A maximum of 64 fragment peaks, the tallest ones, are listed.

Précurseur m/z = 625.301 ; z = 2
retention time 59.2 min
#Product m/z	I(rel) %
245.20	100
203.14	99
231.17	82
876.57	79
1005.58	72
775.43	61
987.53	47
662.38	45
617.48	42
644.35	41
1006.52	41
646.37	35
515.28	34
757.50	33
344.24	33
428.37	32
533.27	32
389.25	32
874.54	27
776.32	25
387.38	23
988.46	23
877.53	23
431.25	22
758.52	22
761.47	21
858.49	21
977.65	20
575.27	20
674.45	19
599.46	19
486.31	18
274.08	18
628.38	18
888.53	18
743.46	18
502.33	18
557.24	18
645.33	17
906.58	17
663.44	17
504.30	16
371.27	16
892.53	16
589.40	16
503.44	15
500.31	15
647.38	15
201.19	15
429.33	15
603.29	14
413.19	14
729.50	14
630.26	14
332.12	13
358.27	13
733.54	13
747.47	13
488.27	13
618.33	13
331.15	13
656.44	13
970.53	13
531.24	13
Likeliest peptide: MVLSGEGSDEIL
Match confidence: 99%
Not ruled out: none
Chemical formula: C52H88N12O21S; Calculated monoisotopic mass: 1248.5908 Da; Explained intensity: 41%; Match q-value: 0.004; Order not fixed by the main ion series: M1-V2, E6-G7
Annotated peaks:
mz,ion
203.14,a2
231.17,b2
245.20,y2
344.24,b3
413.19,b4-H2O
431.25,b4
488.27,b5
589.40,a6
656.44,b7-H2O
674.45,b7
743.46,b8-H2O
761.47,b8
858.49,b9-H2O
876.57,b9
877.53,b9 isotope
906.58,y9
1005.58,b10
1006.52,b10 isotope

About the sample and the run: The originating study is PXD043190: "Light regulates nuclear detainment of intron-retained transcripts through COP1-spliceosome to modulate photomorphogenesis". The sample derives from Arabidopsis thaliana. The sample: genotype: DCS4 overexpression (Flag tag); treatment: immunoprecipitation bait DCS4 (Flag tag). Enzyme: trypsin. Fragment spectra were generated by HCD and measured on Orbitrap Fusion. The fragment scans are low resolution (about ±0.5 m/z).